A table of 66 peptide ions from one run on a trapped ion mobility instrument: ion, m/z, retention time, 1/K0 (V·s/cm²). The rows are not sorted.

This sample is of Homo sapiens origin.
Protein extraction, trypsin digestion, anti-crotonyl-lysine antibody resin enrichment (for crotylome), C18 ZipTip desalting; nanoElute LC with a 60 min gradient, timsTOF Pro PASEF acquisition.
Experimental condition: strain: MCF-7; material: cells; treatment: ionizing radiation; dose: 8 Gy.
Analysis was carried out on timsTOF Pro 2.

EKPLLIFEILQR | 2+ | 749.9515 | 74.6 min | 1.033
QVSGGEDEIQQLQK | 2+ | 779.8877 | 18.9 min | 1.023
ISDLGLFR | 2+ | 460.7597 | 41.7 min | 0.815
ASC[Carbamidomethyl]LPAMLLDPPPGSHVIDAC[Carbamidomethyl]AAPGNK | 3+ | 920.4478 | 59.3 min | 1.033
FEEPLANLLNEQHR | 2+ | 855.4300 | 50.2 min | 1.146
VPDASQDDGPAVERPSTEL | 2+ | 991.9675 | 29.6 min | 1.150
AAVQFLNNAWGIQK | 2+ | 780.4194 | 54.1 min | 1.060
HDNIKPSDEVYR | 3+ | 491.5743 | 6.5 min | 0.822
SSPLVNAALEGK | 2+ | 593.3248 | 26.5 min | 0.924
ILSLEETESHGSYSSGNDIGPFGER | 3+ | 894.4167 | 46.2 min | 0.966
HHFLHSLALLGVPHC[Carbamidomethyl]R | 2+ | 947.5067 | 27.7 min | 1.257
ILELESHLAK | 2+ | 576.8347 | 23.8 min | 0.929
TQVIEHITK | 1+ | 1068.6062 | 37.7 min | 1.176
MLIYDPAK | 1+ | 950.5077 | 27.9 min | 1.104
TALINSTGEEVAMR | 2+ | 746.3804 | 29.6 min | 1.027
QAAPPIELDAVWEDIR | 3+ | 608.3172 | 76.6 min | 0.934
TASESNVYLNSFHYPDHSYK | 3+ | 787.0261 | 30.4 min | 0.970
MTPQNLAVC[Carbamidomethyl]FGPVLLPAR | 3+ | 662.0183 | 75.9 min | 0.944
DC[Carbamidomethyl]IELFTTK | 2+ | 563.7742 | 39.5 min | 0.895
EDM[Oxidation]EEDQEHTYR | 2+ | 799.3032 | 3.7 min | 0.992
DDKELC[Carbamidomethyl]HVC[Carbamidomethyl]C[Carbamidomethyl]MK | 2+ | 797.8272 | 8.6 min | 1.036
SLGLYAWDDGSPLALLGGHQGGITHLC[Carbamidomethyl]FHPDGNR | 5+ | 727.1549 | 75.9 min | 1.005
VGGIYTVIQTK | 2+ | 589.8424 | 36.6 min | 0.921
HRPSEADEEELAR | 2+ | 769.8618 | 5.8 min | 1.019
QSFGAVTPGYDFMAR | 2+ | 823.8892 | 51.0 min | 1.069
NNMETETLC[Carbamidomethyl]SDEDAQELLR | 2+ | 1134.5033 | 47.4 min | 1.233
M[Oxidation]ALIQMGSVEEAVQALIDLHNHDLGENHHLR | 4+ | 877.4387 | 78.0 min | 1.070
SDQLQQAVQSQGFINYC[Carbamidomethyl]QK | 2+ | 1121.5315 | 43.7 min | 1.229
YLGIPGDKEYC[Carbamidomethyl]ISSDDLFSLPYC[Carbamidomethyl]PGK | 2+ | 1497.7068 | 75.5 min | 1.355
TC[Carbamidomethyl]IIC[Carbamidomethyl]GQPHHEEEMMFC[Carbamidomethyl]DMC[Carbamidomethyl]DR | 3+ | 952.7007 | 38.0 min | 1.014
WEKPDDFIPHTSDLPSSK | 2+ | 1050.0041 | 39.8 min | 1.192
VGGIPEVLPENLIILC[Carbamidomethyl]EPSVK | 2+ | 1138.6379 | 81.5 min | 1.290
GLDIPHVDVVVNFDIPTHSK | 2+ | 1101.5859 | 65.3 min | 1.312
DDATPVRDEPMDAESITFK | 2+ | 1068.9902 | 41.2 min | 1.210
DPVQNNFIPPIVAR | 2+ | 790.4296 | 58.3 min | 1.040
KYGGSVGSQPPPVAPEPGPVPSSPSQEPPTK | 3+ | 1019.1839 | 28.8 min | 1.022
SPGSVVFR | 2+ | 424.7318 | 13.6 min | 0.784
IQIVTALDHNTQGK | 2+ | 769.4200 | 23.8 min | 1.062
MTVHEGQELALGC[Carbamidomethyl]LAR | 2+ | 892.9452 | 37.8 min | 1.128
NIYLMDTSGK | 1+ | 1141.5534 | 26.9 min | 1.241
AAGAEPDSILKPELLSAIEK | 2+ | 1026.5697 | 61.9 min | 1.188
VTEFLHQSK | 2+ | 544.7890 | 7.6 min | 0.893
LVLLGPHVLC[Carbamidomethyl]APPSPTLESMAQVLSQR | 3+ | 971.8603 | 80.2 min | 1.069
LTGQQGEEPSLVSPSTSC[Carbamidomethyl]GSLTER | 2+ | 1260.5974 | 34.2 min | 1.278
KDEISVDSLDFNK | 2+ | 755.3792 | 34.2 min | 1.024
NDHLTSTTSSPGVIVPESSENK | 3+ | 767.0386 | 22.4 min | 0.917
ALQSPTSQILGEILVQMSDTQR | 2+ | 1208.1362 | 84.6 min | 1.290
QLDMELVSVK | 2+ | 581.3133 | 42.1 min | 0.936
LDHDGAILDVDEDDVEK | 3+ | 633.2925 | 33.8 min | 0.866
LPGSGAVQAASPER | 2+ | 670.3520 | 14.9 min | 0.944
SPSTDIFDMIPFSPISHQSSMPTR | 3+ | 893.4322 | 78.6 min | 0.968
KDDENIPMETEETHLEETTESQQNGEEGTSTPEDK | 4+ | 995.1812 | 30.8 min | 0.973
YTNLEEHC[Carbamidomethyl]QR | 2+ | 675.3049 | 3.8 min | 0.950
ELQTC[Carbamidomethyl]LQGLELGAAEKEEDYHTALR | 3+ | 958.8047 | 49.8 min | 1.086
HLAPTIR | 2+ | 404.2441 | 22.7 min | 0.797
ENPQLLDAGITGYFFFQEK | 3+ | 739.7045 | 46.2 min | 0.878
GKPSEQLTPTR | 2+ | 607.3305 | 5.3 min | 0.912
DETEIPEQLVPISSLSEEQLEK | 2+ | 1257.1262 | 74.4 min | 1.305
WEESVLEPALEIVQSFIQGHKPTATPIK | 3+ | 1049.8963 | 88.0 min | 1.154
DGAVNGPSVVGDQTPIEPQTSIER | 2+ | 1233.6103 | 44.0 min | 1.284
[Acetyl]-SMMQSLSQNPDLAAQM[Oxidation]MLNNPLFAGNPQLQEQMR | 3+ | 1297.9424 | 77.6 min | 1.168
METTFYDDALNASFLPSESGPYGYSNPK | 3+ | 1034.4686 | 74.7 min | 1.023
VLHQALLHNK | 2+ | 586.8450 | 5.0 min | 0.937
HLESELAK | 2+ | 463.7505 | 3.7 min | 0.857
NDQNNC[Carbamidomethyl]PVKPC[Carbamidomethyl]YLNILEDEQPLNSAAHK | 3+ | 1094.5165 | 51.7 min | 1.082
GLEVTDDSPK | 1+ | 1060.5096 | 10.9 min | 1.092